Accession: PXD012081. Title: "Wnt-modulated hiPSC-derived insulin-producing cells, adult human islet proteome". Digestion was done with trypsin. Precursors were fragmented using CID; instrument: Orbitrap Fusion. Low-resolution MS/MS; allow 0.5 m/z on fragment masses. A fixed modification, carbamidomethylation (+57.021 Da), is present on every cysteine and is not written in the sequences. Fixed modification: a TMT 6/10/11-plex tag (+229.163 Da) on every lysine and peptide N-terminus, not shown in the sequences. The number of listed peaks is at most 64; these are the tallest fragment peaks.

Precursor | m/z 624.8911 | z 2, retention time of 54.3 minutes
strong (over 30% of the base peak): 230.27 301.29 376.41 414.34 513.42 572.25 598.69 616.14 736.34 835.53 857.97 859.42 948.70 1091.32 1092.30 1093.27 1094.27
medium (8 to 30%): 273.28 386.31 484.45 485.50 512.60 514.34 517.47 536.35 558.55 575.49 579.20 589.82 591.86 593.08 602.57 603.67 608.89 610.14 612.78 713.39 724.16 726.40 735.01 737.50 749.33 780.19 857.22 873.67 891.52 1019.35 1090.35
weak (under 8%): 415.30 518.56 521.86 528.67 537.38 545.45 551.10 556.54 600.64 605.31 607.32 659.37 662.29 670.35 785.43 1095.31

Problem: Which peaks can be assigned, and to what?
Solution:
- 376.41: y1+ +K
- 536.35: y2+ +C
- 736.34: y4+ +LS
- 835.53: y5+ +V
- 948.70: y6+ +L
- 301.29: b1+ +A
- 414.34: b2+ +L
- 513.42: b3+ +V
- 713.39: b5+ +LS
- 873.67: b6+ +C
- 605.31: y3-H2O+
- 273.28: a1+
- 386.31: a2+
- 485.50: a3+
- 616.14: precursor-H2O++
- 415.30: b2+ isotope
- 514.34: b3+ isotope
- 537.38: y2+ isotope
- 737.50: y4+ isotope

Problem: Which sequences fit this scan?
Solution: ALVLSCK
Est. probability: 95%

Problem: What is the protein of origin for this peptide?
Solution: Cell cycle checkpoint protein RAD1 (RAD1, O60671), residues 234 to 240.

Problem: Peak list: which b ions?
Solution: b1, b2, b3, b5 and b6.

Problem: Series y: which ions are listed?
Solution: y1, y2, y4, y5 and y6.

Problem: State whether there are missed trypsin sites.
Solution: There are none.